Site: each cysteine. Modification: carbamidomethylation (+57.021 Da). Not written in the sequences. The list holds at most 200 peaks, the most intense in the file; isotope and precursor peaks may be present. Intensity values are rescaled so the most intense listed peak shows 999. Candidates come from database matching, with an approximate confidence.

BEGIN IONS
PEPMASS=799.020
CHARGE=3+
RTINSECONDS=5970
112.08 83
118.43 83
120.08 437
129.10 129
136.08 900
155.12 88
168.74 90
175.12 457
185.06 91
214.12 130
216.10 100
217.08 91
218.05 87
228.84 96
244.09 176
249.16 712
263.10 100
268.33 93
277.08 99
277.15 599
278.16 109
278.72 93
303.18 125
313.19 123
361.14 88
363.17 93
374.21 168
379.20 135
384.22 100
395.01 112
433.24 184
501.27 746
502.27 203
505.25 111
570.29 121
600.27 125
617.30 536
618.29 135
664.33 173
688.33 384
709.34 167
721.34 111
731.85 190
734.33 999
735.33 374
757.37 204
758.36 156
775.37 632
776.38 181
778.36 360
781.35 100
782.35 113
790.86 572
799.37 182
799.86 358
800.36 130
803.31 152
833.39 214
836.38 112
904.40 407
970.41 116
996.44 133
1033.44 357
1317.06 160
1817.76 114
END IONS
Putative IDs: {"YLYSSADQSSLM[Oxidation]EESADQAQR": 0.99}
Molecular formula: C98H151N27O41S | Calculated mass: 2394.0281 Da | Bond coverage: 10 of 20 | Protein match: Dynamin-2 (DNM2, P50570) | Position in protein: 698-718 | Species: Homo sapiens | Neutral mass: 2394.038 Da | Residues the ladder does not order: Y1-L2, Y3-Q8, S9-M12, D17-Q18
Assigned peaks:
* 175.12 = y1
* 303.18 = y2
* 374.21 = y3
* 617.30 = y5
* 688.33 = y6
* 775.37 = y7
* 904.40 = y8
* 1033.44 = y9
* 734.33 = y13 2+
* 277.15 = b2
* 600.27 = y5-NH3
* 249.16 = a2
* 216.10 = int. QS
* 217.08 = int. ES
* 244.09 = int. DQ
* 277.08 = int. M[Oxidation]E
* 361.14 = int. SSAD
* 136.08 = imm(Y)
* 278.16 = b2 13C
* 776.38 = y7 13C

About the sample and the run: The sample is from Homo sapiens. Experimental condition: material: colorectal tissue, microdissected cells (FFPE); clinical group: normal mucosa. Method used for fragmentation: HCD.